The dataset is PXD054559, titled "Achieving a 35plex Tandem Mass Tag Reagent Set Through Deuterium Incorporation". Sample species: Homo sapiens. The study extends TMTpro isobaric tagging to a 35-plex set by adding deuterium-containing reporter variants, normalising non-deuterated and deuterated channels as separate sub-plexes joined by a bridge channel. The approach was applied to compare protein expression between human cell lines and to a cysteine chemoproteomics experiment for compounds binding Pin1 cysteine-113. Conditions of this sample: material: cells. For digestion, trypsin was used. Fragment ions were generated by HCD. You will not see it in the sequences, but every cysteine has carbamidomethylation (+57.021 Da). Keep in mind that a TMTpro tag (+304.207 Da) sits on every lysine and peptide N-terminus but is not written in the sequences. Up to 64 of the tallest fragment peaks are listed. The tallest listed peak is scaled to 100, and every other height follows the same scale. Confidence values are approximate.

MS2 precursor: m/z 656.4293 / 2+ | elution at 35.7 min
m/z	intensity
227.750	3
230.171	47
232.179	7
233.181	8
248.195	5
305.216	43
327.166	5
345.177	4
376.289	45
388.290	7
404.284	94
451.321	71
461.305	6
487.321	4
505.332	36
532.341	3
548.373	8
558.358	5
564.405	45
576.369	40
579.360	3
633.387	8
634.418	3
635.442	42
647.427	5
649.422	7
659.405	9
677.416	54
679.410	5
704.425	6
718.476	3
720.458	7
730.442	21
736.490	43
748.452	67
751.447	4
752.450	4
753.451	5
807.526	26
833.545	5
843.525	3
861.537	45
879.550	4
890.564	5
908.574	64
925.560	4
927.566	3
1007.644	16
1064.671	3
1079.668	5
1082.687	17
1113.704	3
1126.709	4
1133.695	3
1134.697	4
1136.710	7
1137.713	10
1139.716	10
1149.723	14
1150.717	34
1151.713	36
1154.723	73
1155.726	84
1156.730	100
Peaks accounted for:
404.284  b1+
451.321  y1+
748.452  b5+
908.574  y6+
677.416  b4+
861.537  b6+
376.289  a1+
564.405  y2+
305.216  whole tag
736.490  y4+
635.442  y3+
576.369  b3+
505.332  b2+
807.526  y5+
730.442  b5-H2O+
659.405  b4-H2O+
548.373  a3+
649.422  a4+
720.458  a5+
833.545  a6+
558.358  b3-H2O+
647.427  p-H2O++
890.564  y6-H2O+
487.321  b2-H2O+
345.177  int TATA
843.525  b6-H2O+
718.476  y4-H2O+
Peptide matches:
* VTATALK (very strong, 99%)
PTMs: only the fixed ones; Mass error: +1.6 ppm; Explained intensity: 59%; Cleavages seen: 6 of 6; Source protein: Pre-rRNA-processing protein TSR2 homolog (TSR2, Q969E8); Species: Homo sapiens; Neutral mass: 1310.844 Da; Order taken from the database: none